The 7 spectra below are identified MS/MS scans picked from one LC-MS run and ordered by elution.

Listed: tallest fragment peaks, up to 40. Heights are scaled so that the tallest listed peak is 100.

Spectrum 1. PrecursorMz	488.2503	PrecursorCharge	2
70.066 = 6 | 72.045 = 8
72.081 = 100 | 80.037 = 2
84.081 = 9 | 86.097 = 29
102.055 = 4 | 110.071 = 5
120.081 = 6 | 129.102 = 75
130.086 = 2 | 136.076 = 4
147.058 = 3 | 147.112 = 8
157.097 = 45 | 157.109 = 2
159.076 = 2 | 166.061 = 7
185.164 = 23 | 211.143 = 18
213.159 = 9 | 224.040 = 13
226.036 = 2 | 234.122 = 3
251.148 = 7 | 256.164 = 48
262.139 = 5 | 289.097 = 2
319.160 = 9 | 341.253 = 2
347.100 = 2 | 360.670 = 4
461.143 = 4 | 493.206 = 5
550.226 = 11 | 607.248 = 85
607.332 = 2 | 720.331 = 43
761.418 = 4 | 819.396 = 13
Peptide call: GVVLGGC[+71.0371]GDK
Certainty: secure, 99%
Other candidates: none close
Ions assigned:
72.08 immonium V
607.25 y6
129.10 a2
256.16 b3
157.10 b2
720.33 y7
86.10 immonium L/I
185.16 int(VL-CO)
819.40 y8
550.23 y5
213.16 int(VL)
84.08 immonium K-NH3
319.16 y3
147.11 y1
262.14 y2
493.21 y4
360.67 y7++
289.10 int(GGC[+71.0371])
347.10 int(C[+71.0371]GD)
130.09 y1-NH3

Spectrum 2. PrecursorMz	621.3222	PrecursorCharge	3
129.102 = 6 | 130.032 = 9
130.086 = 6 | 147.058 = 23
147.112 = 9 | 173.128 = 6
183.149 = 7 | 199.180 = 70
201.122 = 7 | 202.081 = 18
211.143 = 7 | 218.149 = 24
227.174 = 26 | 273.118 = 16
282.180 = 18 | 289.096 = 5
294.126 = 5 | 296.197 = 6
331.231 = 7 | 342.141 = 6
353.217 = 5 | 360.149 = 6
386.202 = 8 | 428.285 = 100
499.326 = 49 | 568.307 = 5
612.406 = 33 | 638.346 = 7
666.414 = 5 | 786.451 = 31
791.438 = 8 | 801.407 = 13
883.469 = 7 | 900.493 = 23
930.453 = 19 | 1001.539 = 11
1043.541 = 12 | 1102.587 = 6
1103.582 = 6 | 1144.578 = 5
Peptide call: IISNASC[+71.0371]TTNC[+71.0371]LAPLAK
Certainty: secure, 99%
Other candidates: none close
Ions assigned:
428.29 y4
199.18 a2
499.33 y5
612.41 y6
786.45 y7
227.17 b2
218.15 y2
900.49 y8
282.18 int(LAP)
202.08 int(SN)
273.12 int(SNA)
1001.54 y9
147.11 y1
386.20 int(ISNA)
201.12 y2-NH3
883.47 y8-NH3
331.23 y3
211.14 int(PL)
183.15 int(PL-CO)
129.10 y1-H2O
360.15 int(SNAS)
296.20 b3-H2O
1103.58 y10 M+1
130.09 y1-NH3
1102.59 y10
353.22 int(APLA)
568.31 b6-H2O
289.10 int(NC[+71.0371])

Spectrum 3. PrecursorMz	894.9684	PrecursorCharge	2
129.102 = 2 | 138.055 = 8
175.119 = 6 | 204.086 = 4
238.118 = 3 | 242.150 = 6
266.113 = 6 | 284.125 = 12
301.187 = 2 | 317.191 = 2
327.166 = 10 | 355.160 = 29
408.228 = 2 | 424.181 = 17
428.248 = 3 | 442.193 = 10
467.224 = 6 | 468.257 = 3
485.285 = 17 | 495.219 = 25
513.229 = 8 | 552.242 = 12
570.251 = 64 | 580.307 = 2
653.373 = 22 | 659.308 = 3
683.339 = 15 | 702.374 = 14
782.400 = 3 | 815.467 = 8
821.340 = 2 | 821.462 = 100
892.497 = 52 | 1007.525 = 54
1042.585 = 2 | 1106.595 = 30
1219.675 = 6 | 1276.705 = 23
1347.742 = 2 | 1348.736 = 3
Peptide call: [-17.0265]-QTAASAGLVDAPAPAPAAAR
Certainty: secure, 99%
Other candidates: none close
Ions assigned:
821.46 y9
570.25 b7
1007.53 y11
892.50 y10
1106.60 y12
355.16 b4
495.22 b6-H2O
1276.71 y14
653.37 y7
424.18 b5-H2O
485.29 y5
683.34 b8
284.13 b3
552.24 b7-H2O
327.17 a4
442.19 b5
513.23 b6
242.15 int(AGL)
175.12 y1
1219.68 y13
266.11 b3-H2O
1348.74 y15 M+1
782.40 b9
468.26 y5-NH3
317.19 y3
1347.74 y15

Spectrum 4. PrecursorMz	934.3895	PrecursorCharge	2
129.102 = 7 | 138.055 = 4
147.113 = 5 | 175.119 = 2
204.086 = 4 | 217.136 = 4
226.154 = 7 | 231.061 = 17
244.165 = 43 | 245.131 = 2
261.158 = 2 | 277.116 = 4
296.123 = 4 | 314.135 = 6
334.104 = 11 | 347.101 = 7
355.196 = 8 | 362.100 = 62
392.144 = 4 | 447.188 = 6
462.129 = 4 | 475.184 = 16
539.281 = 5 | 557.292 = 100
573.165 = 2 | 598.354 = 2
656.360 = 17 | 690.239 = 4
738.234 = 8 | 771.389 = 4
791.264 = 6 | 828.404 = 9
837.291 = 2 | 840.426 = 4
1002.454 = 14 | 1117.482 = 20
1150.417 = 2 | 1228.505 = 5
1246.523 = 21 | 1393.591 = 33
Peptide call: DDMIFEDC[+71.0371]GDVPSEPK
Certainty: secure, 99%
Other candidates: none close
Ions assigned:
557.29 y5
362.10 b3
244.17 y2
1393.59 y12
1246.52 y11
1117.48 y10
231.06 b2
656.36 y6
475.18 b4
1002.45 y9
334.10 a3
828.40 y8
355.20 y3-H2O
129.10 y1-H2O
347.10 int(DC[+71.0371]G)
226.15 y2-H2O
314.14 int(PSE)
447.19 a4
1228.51 y11-H2O
147.11 y1
539.28 y5-H2O
771.39 y7
462.13 int(DC[+71.0371]GD)
296.12 int(PSE-H2O)
392.14 int(FED)
217.14 int(MI-CO)
277.12 int(FE)
261.16 int(IF)
245.13 int(MI)

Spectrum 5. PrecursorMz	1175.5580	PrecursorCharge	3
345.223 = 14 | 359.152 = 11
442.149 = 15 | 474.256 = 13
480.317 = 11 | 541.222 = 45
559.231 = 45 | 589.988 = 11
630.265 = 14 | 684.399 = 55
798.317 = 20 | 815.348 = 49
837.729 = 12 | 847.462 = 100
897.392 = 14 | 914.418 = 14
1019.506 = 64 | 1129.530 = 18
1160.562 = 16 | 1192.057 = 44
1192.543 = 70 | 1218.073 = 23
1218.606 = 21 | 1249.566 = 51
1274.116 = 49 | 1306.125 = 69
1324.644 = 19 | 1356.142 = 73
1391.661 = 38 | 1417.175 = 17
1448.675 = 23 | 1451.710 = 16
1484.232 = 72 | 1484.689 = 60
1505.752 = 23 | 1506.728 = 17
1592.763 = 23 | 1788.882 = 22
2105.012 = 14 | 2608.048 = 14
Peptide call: AEGSDVANAVLDGADC[+71.0371]IM[+15.9949]LSGETAKGDYPLEAVR
Certainty: probable, 90%
Other candidates: none close
Ions assigned:
847.46 y7
1306.13 y24++
1019.51 y9
684.40 y6
1249.57 y23++
815.35 b9
1274.12 y24-CH4SO++
541.22 b6-H2O
559.23 b6
1192.06 y22++
1505.75 y14
1592.76 y15
798.32 b9-NH3
442.15 b5-H2O
630.27 b7
345.22 y3
914.42 b10
897.39 b10-NH3
474.26 y4
359.15 int(GSDV)

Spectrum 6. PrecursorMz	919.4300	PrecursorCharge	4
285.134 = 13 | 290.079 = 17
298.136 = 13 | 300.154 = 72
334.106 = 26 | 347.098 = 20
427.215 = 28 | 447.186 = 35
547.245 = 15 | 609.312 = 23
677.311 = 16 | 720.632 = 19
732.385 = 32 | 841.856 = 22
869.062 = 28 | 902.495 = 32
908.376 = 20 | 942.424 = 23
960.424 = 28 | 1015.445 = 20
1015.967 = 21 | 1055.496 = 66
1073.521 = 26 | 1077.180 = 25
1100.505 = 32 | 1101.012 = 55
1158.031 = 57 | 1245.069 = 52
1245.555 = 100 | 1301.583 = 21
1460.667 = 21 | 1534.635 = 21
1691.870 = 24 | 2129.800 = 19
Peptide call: IGEM[+15.9949]PLTDSILC[+71.0371]DGLTDAFHNC[+71.0371]HMGITAENVAK
Certainty: probable, 90%
Other candidates: none close
Ions assigned:
300.15 b3
1055.50 b10-H2O
1158.03 y21++
1101.01 y20++ M+1
1245.07 y22++
447.19 b4
732.39 y7
1100.51 y20++
902.50 y9
960.42 b9
427.22 int(PLTD)
334.11 int(GEM[+15.9949])
1073.52 b10
942.42 b9-H2O
1301.58 y23++
1015.45 y18++
347.10 int(C[+71.0371]DG)
290.08 int(C[+71.0371]D)
677.31 y18+++
285.13 int(FH)

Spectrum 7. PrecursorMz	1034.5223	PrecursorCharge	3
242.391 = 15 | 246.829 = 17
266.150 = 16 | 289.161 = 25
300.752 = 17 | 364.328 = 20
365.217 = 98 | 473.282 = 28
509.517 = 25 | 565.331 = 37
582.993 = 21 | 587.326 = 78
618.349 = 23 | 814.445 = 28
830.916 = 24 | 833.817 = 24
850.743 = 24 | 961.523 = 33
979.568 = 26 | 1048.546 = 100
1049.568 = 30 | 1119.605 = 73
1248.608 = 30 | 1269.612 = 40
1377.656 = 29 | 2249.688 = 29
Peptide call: TVPPAVPGVTFLSGGQSEEEASFNLNAINR
Certainty: probable, 90%
Other candidates: none close
Ions assigned:
1048.55 y9
365.22 int(VPPA)
587.33 y5
1119.61 y10
565.33 b6
961.52 y8
1377.66 y12
473.28 y4
814.45 y7
289.16 y2
266.15 int(PPA)

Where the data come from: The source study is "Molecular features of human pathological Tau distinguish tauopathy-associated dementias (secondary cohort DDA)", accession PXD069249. The sample was sourced from Homo sapiens. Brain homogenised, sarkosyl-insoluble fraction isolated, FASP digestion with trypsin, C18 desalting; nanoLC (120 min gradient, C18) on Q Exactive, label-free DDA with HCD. Conditions of this sample: material: brain tissue, Brodmann area 39; extract: sarkosyl-insoluble fraction; clinical group: Pick's disease. The proteins were cleaved with trypsin. Peptides were fragmented with HCD and the spectra were recorded on Q Exactive HF.